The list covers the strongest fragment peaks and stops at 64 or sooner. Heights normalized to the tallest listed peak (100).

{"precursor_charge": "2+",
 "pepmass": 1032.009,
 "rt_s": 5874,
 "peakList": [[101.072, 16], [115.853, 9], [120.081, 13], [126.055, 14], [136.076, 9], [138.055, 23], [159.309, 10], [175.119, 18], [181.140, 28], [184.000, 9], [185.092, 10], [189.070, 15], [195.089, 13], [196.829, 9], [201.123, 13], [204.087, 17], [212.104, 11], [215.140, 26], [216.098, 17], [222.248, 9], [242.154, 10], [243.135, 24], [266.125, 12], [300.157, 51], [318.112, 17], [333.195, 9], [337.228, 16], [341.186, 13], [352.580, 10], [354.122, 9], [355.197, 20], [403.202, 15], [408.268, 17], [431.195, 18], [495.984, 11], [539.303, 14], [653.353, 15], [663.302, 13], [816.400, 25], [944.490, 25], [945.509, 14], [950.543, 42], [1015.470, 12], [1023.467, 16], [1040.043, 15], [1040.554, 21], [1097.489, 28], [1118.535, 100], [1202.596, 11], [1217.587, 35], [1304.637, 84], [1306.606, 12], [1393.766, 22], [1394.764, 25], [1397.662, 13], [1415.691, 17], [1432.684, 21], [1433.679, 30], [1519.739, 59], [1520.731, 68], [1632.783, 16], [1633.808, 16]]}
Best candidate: LEGMLSQSVSSQYNMAGVR(+6.02), near certain, 99%
Elemental formula: C79[13C]6H141N25O30S2 | Calculated monoisotopic mass: 2061.9919 Da | Explained intensity: 61% | Bond coverage: 15 of 18 | Protein: Methylosome subunit pICln (CLNS1A, P54105) | Neutral mass: 2062.003 Da | Stretches of unproven order: L1-E2, G17-V18
Ion assignments: 101.072 immonium Q, 136.076 immonium Y, 181.140 y1, 189.070 internal GM, 201.123 internal LS, 215.140 a2, 216.098 internal SQ, 243.135 b2, 300.157 b3, 318.112 internal EGM, 337.228 y3, 403.202 a4, 408.268 y4, 431.195 b4, 539.303 y5, 653.353 y6, 816.400 y7, 944.490 y8, 1015.470 b10-17, 1118.535 y10, 1217.587 y11, 1304.637 y12, 1415.691 y13-17, 1432.684 y13, 1433.679 y13 iso1, 1519.739 y14, 1520.731 y14 iso1, 1632.783 y15

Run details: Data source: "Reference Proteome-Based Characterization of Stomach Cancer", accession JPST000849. The sample originates from Homo sapiens. Sample details: strain: MKN-74; material: cells; health: stomach cancer; fraction: fraction 7. Digestion enzyme: trypsin. Acquisition details: instrument Q Exactive, fragmentation HCD.